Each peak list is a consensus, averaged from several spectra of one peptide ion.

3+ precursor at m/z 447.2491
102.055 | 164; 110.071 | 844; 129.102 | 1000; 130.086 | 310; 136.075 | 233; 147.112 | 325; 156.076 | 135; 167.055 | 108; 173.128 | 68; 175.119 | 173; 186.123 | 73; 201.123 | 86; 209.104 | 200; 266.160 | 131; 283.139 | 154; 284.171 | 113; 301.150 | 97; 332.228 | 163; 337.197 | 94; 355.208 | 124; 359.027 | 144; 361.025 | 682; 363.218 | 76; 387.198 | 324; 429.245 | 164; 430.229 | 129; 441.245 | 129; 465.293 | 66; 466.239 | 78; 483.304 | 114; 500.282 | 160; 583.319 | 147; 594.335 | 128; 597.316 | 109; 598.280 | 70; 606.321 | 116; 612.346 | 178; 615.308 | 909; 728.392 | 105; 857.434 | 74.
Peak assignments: y1 (147.112), y2 (284.171), y3 (355.208), y4 (483.304), y5 (612.346), y6++ (363.218), b3 (387.198), b4 (500.282), b5 (615.308), b6 (728.392), b7 (857.434), b10++ (597.316), y1-H2O (129.102), y1-NH3 (130.086), y2-H2O (266.160), y3-H2O (337.197), y4-H2O (465.293), y5-H2O (594.335), y10-H2O++ (583.319), b5-NH3 (598.280), p-H2O+++ (441.245), AH internal (209.104), EKAH internal (466.239), immonium E (102.055), immonium H (110.071)
Proposed sequence: RTELDIEKAHK (prob. 99%)
Elemental formula: C57H98N18O19; Calculated mass: 1338.7256 Da; Bonds covered: 8 of 10; Protein: Protein GrpE (grpE, P09372); Species: Escherichia coli

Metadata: The sample material stems from Escherichia coli. Fragment ions were generated by HCD.